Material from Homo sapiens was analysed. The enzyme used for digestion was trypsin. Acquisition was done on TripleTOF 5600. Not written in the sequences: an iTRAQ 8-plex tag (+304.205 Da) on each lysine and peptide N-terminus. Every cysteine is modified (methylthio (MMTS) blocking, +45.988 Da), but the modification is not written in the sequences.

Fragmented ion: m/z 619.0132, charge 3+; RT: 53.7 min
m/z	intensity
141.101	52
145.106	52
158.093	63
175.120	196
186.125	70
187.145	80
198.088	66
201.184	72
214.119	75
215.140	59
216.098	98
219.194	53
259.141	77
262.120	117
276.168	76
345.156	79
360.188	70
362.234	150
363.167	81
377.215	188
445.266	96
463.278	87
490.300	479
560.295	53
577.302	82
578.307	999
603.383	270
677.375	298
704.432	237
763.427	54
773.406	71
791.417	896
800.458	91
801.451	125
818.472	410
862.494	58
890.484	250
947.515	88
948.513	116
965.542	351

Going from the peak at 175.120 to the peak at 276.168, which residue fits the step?
Difference 101.048, in line with threonine (T) (residue mass 101.048).

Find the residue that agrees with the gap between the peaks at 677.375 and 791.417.
Subtraction gives 114.042, which matches the residue mass of asparagine (N) (114.043).

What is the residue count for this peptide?
Peptide length = 14 residues.

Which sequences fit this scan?
GTDVNVFNTILTTR [99%]

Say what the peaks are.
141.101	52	?
145.106	52	?
158.093	63	y1-NH3
175.120	196	y1
186.125	70	int VN-CO
187.145	80	int TI-CO
198.088	66	int NT-H2O
201.184	72	?
214.119	75	int VN
215.140	59	int TI
216.098	98	int NT
219.194	53	?
259.141	77	y2-NH3
262.120	117	int FN
276.168	76	y2
345.156	79	int FNT-H2O
360.188	70	y3-NH3
362.234	150	b1
363.167	81	int FNT
377.215	188	y3
445.266	96	b2-H2O
463.278	87	b2
490.300	479	y4
560.295	53	b3-H2O
577.302	82	?
578.307	999	b3
603.383	270	y5
677.375	298	b4
704.432	237	y6
763.427	54	a5
773.406	71	b5-H2O
791.417	896	b5
800.458	91	y7-H2O
801.451	125	y7-NH3
818.472	410	y7
862.494	58	a6
890.484	250	b6
947.515	88	y8-H2O
948.513	116	y8-NH3
965.542	351	y8